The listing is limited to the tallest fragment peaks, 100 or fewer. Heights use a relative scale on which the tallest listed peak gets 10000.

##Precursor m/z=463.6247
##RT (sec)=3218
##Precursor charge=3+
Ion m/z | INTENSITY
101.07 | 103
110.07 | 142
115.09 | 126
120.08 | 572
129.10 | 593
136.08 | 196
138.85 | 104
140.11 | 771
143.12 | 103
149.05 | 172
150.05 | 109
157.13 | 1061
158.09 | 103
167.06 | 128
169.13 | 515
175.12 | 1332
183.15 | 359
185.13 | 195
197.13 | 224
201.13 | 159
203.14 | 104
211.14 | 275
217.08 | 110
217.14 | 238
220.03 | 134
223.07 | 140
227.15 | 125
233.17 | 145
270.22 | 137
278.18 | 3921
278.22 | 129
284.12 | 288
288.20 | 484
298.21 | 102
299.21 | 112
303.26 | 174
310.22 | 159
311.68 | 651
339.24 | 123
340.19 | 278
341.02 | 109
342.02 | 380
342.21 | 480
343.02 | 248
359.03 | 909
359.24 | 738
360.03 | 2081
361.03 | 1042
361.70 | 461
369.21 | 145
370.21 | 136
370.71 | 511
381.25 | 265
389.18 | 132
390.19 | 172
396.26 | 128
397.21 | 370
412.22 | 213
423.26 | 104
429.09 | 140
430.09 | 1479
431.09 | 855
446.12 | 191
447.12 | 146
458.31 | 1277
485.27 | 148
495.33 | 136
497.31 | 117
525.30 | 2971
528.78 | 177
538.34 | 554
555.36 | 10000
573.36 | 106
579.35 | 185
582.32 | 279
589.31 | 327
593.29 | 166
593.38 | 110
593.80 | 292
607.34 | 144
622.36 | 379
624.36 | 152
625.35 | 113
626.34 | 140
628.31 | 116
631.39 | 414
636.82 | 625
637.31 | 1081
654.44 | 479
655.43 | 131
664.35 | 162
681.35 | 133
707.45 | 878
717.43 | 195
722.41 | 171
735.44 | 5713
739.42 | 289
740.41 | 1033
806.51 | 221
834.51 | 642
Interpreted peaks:
ion	m/z
y(1)	175.12
y(2)	359.24
y(3)	458.31
y(4)	555.36
y(4)++	278.18
b(4)	412.22
b(5)	525.30
b(6)	622.36
b(6)++	311.68
b(7)	735.44
b(8)	834.51
y(1)-NH3	158.09
y(2)-NH3	342.21
y(4)-NH3	538.34
b(7)-H2O	717.43
a(5)	497.31
a(7)	707.45
a(8)	806.51
int VP-CO	169.13
int LP-CO	183.15
int VP	197.13
int LP	211.14
int GPE	284.12
int PLV	310.22
int PEL	340.19
int PVK[Propionyl]	381.25
int GPEL	397.21
Potential peptides:
#1 KGPELPLVPVK[Propionyl]R - 90%
Chemical formula: C65H113N17O16
Mass error: -2.0 ppm
Cleavages seen: 8 of 11
Source protein: U5 small nuclear ribonucleoprotein 40 kDa protein (SNRNP40, Q96DI7)
Residues: 8-19
Protein's organism: Homo sapiens
Observed mass: 1387.852 Da
Residues whose order the peaks leave open: K1-E4

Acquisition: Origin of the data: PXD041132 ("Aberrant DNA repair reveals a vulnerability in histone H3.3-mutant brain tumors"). Taxon: Homo sapiens. Sample details: strain: U2OS; material: cells (histone gel bands from total extract). The proteins had been digested by trypsin. Fragmentation by HCD; spectra measured on Q Exactive HF.